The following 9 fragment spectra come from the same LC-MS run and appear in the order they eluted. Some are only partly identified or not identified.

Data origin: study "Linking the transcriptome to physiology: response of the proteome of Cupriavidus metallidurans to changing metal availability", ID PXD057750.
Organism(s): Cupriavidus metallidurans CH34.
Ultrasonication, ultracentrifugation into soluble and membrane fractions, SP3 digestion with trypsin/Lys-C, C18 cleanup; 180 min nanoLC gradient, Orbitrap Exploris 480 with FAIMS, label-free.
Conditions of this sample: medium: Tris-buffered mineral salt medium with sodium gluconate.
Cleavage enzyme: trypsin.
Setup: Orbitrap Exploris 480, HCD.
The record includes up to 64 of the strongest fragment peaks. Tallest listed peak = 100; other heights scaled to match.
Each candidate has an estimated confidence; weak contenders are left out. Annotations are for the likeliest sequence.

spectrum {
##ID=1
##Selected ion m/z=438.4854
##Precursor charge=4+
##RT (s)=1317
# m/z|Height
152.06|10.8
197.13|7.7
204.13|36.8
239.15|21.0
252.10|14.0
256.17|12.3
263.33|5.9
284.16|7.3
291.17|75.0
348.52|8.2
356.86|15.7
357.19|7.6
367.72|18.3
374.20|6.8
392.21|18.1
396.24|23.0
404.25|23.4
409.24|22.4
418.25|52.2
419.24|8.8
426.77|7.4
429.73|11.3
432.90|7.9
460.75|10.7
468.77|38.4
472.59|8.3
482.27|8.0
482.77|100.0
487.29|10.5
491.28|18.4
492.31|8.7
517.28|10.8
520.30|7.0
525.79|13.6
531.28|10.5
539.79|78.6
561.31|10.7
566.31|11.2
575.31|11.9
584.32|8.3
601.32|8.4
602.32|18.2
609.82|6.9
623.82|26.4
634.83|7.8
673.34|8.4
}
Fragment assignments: y2 204.13; b2-NH3 239.15; b2 256.17; y3 291.17; b7 2+ 367.72; y4-H2O 374.20; y4 392.21; b8-H2O 2+ 409.24; b8 2+ 418.25; b9 2+ 482.77; y5-H2O 487.29; b4-NH3 492.31; b10-NH3 2+ 531.28; b10 2+ 539.79; b11-H2O 2+ 566.31; b11 2+ 575.31; y6 602.32; b12 2+ 623.82; y7 673.34
Best candidate: VRPRPAGTENAN(-nh3)LTSGK (75%)

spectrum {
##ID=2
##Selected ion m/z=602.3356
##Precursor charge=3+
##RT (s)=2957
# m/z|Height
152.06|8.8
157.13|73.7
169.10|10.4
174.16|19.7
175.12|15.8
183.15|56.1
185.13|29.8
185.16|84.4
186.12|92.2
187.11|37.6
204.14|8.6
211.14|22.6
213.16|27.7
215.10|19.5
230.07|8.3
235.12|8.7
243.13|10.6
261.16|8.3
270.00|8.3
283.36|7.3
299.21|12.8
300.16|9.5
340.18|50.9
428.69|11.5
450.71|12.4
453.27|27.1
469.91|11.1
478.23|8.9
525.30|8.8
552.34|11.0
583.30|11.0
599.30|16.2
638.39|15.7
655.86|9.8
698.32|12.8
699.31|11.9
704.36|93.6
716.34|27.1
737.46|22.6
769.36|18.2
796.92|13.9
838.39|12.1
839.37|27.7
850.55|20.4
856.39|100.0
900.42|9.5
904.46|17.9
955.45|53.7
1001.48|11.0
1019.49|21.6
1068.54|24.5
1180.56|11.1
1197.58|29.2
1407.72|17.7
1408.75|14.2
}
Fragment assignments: int PI-CO 183.15; a2 185.16; y1-H2O 186.12; y1-NH3 187.11; y1 204.14; int PI 211.14; b2 213.16; int IE 243.13; int PIE 340.18; y7 2+ 428.69; int PIEL 453.27; y8 2+ 478.23; y4 583.30; y10 2+ 599.30; y5 698.32; y12 2+ 704.36; b7 737.46; y6 769.36; y14 2+ 796.92; y7-H2O 838.39; y7-NH3 839.37; b8 850.55; y7 856.39; y8 955.45; y9 1068.54; y10-NH3 1180.56; y10 1197.58; y12 1407.72
Best candidate: VLGKPIELVSADHQNK(cam) (75%)

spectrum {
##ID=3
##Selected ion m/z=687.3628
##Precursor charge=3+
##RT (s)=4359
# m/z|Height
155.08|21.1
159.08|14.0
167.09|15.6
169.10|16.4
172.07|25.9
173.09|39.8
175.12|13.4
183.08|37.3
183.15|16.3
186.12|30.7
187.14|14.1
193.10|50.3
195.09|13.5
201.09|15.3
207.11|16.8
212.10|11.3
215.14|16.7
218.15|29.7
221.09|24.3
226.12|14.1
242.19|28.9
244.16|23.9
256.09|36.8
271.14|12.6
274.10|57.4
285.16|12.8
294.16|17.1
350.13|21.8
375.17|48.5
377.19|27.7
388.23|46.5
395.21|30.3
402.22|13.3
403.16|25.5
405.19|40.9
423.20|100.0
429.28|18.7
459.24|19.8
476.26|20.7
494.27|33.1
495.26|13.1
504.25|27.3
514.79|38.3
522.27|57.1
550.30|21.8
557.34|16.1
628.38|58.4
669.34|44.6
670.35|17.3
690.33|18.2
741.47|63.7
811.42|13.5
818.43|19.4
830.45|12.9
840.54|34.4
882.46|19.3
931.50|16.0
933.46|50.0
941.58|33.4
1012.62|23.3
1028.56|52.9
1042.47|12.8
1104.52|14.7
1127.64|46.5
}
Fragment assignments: a2 173.09; b2-H2O 183.08; b2 201.09; y2 244.16; int GNV 271.14; int IGN 285.16; int GYE 350.13; b4-H2O 403.16; y3 429.28; y4 557.34; y5 628.38; y6 741.47; y7 840.54; y8 941.58; y9 1012.62; y10 1127.64
Best candidate: EAGYEIGNVDATVIAQK(cam)PK (85%)
Precursor mass error: +3.9 ppm
Stretches of unproven order: E1-A2, G3-V9, P18-K19

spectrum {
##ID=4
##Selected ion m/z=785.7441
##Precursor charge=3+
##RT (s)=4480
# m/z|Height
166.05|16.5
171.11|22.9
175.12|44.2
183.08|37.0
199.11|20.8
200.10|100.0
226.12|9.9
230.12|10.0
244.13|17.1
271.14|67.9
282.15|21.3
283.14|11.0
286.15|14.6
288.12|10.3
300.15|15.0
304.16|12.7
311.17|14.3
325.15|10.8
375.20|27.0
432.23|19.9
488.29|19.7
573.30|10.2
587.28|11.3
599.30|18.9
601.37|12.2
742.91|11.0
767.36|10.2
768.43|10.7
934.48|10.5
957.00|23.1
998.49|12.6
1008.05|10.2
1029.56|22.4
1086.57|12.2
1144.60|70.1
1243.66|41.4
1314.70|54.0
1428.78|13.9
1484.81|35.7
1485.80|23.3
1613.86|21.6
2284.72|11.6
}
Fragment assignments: int GL 171.11; y1 175.12; b2-NH3 183.08; int TP 199.11; b2 200.10; int AAT-H2O 226.12; int AAT 244.13; b3 271.14; int TPT-H2O 282.15; y2-H2O 286.15; int TPT 300.15; y2 304.16; b4-NH3 325.15; y3 375.20; y4 488.29; int PTTEGL 599.30; y5 601.37; y13 2+ 742.91; b18 2+ 934.48; y17 2+ 957.00; y8 1029.56; y9 1144.60; y10 1243.66; y11 1314.70; y13 1484.81; y14 1613.86
Best candidate: AQAATPTTEGLAVDENK(cam)IIAER (70%)

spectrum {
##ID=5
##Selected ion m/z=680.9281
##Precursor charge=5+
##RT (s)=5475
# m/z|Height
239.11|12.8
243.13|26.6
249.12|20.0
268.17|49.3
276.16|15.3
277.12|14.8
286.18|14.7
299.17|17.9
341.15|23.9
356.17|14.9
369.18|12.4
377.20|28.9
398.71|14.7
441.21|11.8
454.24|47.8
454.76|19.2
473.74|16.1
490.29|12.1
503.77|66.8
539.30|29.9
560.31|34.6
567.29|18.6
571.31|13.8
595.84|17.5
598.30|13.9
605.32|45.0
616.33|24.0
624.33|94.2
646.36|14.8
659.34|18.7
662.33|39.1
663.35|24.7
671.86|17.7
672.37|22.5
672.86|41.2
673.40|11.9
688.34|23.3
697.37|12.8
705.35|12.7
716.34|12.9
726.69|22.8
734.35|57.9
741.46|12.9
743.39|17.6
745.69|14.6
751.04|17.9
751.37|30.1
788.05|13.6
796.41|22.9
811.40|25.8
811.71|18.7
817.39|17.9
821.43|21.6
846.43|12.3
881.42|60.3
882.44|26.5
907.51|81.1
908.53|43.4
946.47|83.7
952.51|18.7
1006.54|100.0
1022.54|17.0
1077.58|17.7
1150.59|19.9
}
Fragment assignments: b2 243.13; y2 276.16; a3 286.18; int AFH 356.17; y3 377.20; y7 2+ 441.21; y4 490.29; b5 598.30; y5 605.32; b18 3+ 688.34; b6 697.37; y6-H2O 716.34; y6 734.35; b21 3+ 788.05; y7 881.42; b9 952.51
Best candidate: LEAFHVVGVK(cm)PGFNNHEENGQSAFEDITEK (30%)

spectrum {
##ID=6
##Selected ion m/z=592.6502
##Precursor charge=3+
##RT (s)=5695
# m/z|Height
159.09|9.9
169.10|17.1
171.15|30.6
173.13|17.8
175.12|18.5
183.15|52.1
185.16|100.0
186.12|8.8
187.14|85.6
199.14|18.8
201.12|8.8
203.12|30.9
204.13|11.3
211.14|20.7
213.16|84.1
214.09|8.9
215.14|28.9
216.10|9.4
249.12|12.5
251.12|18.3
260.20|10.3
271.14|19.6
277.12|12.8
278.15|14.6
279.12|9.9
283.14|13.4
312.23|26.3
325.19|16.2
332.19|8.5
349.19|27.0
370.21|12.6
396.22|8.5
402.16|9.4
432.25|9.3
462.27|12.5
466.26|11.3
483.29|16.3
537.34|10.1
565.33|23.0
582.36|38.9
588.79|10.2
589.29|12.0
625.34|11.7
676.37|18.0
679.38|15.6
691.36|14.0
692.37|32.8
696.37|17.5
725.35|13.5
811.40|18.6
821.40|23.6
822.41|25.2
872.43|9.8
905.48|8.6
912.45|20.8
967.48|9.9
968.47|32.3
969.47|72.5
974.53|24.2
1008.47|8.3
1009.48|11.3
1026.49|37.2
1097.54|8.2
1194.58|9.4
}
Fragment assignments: a2 185.16; b2 213.16; int VGN 271.14; y2 278.15; int NPA 283.14; b3 312.23; y3 349.19; int VVGN 370.21; int ANTN(deam) 402.16; y4 462.27; b6-NH3 565.33; b6 582.36; y11-H2O 2+ 588.79; y11-NH3 2+ 589.29; y5 625.34; y6 696.37; y7 811.40; y8 912.45; y9-H2O 1008.47; y9 1026.49; y10 1097.54; y11 1194.58
Best candidate: VLVVGNPANTN(deam)AYIAMK (98%)
Precursor mass error: +0.0 ppm
Stretches of unproven order: V1-L2, V4-N6, M16-K17

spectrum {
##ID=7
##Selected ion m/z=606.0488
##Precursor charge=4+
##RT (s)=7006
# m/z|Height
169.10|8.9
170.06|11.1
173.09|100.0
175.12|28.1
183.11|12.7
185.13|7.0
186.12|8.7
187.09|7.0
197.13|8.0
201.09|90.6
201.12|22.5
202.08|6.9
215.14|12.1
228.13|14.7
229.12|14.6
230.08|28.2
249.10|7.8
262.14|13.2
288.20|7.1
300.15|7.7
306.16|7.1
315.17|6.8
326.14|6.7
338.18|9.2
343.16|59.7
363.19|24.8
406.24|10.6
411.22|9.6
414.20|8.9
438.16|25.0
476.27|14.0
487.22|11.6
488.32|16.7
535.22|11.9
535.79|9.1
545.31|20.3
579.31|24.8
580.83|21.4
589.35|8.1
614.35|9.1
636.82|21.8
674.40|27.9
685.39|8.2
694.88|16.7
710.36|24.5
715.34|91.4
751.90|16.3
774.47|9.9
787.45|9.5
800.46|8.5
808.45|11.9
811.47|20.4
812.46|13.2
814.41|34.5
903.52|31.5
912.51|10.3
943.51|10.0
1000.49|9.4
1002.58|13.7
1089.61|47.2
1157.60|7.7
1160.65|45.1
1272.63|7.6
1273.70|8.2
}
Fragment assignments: y1 175.12; y2 288.20; y6 2+ 406.24; b4 487.22; y4 488.32; y9 2+ 535.79; y10 2+ 579.31; y11 2+ 636.82; y5 674.40; y12 2+ 710.36; b6 715.34; y6 811.47; b7 814.41; y7 912.51; b8 1000.49; y10 1157.60; y11 1272.63
Best candidate: NRDTLDVWFDSGTTHWTVIR as its M+2 isotope (90%)
Stretches of unproven order: N1-T4, L5-D6, G12-T13, T17-V18

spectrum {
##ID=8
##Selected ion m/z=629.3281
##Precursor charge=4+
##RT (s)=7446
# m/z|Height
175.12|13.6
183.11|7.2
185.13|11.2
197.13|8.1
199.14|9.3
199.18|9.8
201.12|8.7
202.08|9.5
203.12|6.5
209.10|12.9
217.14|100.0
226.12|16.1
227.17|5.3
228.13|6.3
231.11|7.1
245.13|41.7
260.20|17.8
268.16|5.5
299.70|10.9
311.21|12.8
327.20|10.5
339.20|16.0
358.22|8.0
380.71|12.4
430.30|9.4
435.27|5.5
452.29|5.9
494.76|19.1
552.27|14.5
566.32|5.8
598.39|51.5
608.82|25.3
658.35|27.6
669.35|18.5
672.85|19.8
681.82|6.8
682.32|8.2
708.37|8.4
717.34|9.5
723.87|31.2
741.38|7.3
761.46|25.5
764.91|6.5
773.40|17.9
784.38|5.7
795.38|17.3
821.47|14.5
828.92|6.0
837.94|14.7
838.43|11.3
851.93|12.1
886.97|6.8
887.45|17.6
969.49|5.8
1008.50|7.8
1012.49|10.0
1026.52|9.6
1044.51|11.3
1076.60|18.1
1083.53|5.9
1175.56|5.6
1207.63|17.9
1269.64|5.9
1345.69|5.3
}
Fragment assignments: y1 175.12; b2 199.14; b3 327.20; y5 2+ 380.71; y7 2+ 494.76; y8 2+ 552.27; y9 2+ 608.82; y10 2+ 658.35; y11 2+ 723.87; b7 741.38; y12 2+ 773.40; y13-H2O 2+ 828.92; y13 2+ 837.94; y14 2+ 887.45; b9 969.49; b19-H2O 2+ 1083.53
Best candidate: VVQLGDEVEVMVLDIDEDK(cam)RR (65%)

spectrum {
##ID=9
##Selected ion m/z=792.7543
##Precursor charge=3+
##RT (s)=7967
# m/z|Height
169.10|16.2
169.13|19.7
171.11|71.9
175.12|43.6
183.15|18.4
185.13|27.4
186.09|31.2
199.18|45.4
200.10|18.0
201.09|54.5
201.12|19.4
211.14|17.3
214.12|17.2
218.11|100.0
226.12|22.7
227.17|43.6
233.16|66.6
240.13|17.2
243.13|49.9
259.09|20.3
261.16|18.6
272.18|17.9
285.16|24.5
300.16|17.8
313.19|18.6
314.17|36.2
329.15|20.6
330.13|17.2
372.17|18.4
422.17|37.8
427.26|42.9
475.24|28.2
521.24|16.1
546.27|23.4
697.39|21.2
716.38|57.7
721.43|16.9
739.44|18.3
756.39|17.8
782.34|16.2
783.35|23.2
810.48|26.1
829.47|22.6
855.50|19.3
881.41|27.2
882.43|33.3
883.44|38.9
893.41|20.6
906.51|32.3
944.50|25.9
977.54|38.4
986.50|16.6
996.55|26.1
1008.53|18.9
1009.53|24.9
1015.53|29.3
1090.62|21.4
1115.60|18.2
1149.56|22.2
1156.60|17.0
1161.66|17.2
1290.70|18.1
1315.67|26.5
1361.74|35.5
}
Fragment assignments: y1 175.12; b2 186.09; b3 285.16; y4 475.24; y5 546.27; y7 716.38; y8 829.47; y9 944.50; y10 1015.53
Best candidate: NAVTDLKQDYIVADIGLAGWGR as its M+1 isotope (90%)
Stretches of unproven order: N1-A2, T4-V12, G16-L17, G19-G21